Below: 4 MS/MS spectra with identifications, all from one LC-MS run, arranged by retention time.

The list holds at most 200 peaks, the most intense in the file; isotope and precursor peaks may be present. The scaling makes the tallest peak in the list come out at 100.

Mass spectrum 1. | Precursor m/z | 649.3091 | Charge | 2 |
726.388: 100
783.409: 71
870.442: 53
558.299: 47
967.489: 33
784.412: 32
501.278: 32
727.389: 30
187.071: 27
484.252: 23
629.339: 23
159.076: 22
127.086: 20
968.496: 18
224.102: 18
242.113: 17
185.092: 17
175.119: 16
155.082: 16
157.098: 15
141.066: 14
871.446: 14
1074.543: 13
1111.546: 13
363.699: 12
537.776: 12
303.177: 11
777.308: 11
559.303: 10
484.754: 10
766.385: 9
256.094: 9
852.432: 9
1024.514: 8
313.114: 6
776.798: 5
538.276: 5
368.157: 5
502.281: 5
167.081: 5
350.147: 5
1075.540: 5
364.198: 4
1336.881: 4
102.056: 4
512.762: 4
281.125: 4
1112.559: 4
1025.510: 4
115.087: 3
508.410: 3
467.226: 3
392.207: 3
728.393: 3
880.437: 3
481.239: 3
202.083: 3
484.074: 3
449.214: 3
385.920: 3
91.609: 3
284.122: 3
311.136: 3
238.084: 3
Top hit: GESGPSGPAGPTGAR
Confidence: secure, 99%
Elemental formula: C52H84N18O21
Precursor error: -1.7 ppm
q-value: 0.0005
Fragment annotation: immonium E 102.056, internal-GP-CO 127.086, internal-GP 155.082, internal-PS-CO 157.098, a2 159.076, internal-PS-H2O 167.081, y1 175.119, internal-PS 185.092, b2 187.071, internal-SGP-H2O 224.102, internal-SGP 242.113, b3-H2O 256.094, y3 303.177, b4-H2O 313.114, y8 2+ 363.699, y8 2+ 13C 364.198, y9 2+ 392.207, internal-PSGPAG 467.226, internal-PAGPTG 481.239, y11 2+ 484.252, y11 2+ 13C 484.754, y5 501.278, y5 13C 502.281, y12 2+ 512.762, y6 558.299, y6 13C 559.303, y7 629.339, y8 726.388, y8 13C 727.389, y8 13C2 728.393, y9-NH3 766.385, y9 783.409, y9 13C 784.412, y10-H2O 852.432, y10 870.442, y10 13C 871.446, y11 967.489, y11 13C 968.496, y12 1024.514, y12 13C 1025.510, y13 1111.546, y13 13C 1112.559

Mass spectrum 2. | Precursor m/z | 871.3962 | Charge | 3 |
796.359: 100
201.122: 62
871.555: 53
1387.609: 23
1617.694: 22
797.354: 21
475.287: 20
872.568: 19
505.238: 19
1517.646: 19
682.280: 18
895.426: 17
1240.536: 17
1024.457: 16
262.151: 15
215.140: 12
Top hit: SLLTEADAGHTEFTDEVYQNESR
Confidence: probable, 90%
Elemental formula: C110H166N30O44
Precursor error: -0.2 ppm
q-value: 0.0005
Fragment annotation: b2 201.122, internal-LT 215.140, y2 262.151, y4 505.238, y6 796.359, y7 895.426, y8 1024.457, y10 1240.536, y11 1387.609, y13 1617.694

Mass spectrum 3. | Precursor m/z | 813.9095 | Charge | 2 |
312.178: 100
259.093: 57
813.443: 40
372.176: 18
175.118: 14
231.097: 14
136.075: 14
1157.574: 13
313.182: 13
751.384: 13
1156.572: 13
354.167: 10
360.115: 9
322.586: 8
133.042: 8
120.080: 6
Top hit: EELVYELNPLDHR
Confidence: secure, 99%
Elemental formula: C72H111N19O24
Precursor error: -0.3 ppm
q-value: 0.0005
Fragment annotation: immonium Y 136.075, y1 175.118, a2 231.097, b2 259.093, y2 312.178, y2 13C 313.182, b3-H2O 354.167, b3 372.176, y6 751.384, y9 1156.572, y9 13C 1157.574

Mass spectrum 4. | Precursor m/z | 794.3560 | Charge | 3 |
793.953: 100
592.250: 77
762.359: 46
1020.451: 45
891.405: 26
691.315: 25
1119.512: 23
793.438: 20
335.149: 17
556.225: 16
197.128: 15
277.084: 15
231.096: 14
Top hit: MESDLTQLQSEVEEAVQEC[Carbamidomethyl]R
Confidence: probable, 90%
Elemental formula: C95H157N27O40S2
Precursor error: -2.6 ppm
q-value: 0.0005
Fragment annotation: y2 335.149, y4 592.250, y5 691.315, y6 762.359, y7 891.405, y8 1020.451, y9 1119.512

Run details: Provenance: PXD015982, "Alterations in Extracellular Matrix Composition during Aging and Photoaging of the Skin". The specimen is from Homo sapiens. Cryo-milled skin was extracted step-wise into a cellular fraction (NaCl/CHAPS), a soluble ECM fraction (chaotrope) and an insoluble ECM fraction (CNBr digest). Each fraction was digested by FASP with trypsin and analysed by nanoLC C18 120-min gradient on an LTQ Orbitrap Velos with top-20 CID. Recorded for this sample: material: skin, forearm (sun-exposed); extract: cellular fraction (NaCl/CHAPS). Digestion protease: trypsin. Source instrument: LTQ Orbitrap Velos.